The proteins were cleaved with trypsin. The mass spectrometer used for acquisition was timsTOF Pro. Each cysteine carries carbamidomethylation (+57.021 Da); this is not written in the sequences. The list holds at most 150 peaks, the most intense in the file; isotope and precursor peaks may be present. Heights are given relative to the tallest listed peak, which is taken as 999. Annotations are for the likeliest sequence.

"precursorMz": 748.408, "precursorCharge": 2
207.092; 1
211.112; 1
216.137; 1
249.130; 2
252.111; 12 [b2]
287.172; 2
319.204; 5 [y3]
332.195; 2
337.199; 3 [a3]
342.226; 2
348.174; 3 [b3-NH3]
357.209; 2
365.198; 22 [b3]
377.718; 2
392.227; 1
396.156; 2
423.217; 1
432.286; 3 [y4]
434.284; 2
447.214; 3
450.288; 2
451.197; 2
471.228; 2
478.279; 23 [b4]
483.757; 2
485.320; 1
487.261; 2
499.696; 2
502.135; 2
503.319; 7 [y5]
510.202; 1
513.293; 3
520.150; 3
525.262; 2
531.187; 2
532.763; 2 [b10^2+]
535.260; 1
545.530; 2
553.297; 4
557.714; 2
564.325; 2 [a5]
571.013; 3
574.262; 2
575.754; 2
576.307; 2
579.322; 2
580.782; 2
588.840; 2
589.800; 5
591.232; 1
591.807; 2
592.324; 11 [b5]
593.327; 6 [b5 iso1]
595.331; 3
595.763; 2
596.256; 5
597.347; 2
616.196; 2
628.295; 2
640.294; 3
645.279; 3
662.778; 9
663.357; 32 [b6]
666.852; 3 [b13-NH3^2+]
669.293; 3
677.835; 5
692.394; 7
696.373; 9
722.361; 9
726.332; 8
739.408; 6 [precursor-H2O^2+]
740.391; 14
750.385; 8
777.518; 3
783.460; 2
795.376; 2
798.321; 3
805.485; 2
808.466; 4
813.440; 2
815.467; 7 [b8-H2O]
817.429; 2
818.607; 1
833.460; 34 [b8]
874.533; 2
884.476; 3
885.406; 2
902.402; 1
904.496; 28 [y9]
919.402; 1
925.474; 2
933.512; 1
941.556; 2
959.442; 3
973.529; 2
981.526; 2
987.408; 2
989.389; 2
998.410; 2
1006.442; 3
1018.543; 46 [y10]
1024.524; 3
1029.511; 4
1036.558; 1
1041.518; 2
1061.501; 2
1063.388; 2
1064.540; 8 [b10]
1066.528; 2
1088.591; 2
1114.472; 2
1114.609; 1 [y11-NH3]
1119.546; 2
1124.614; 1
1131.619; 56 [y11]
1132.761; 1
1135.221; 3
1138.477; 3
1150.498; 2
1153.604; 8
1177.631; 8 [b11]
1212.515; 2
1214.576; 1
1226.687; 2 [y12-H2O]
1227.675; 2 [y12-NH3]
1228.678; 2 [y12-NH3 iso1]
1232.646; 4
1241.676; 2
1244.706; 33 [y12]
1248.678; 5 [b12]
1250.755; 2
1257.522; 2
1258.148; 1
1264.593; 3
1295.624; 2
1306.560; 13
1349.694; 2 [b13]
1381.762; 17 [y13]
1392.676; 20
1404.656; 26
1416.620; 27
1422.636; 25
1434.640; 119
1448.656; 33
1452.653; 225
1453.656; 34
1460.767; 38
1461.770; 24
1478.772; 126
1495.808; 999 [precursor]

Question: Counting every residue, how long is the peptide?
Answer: Residue count: 14.

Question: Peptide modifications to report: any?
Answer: No modifications to list.

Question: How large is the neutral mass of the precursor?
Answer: 1494.801 Da [(m/z − 1.00728) × 2].

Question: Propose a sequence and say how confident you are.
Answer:
1) NHLLNAGICALATK (99%)

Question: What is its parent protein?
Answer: Alpha-soluble NSF attachment protein (AM587_10001941, W2NE90), residues 198 to 211; the same sequence is also encoded elsewhere (other genes: 1).

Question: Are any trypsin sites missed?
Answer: No.

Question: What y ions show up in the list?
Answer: y3, y4, y5, y9, y10, y11, y12 and y13.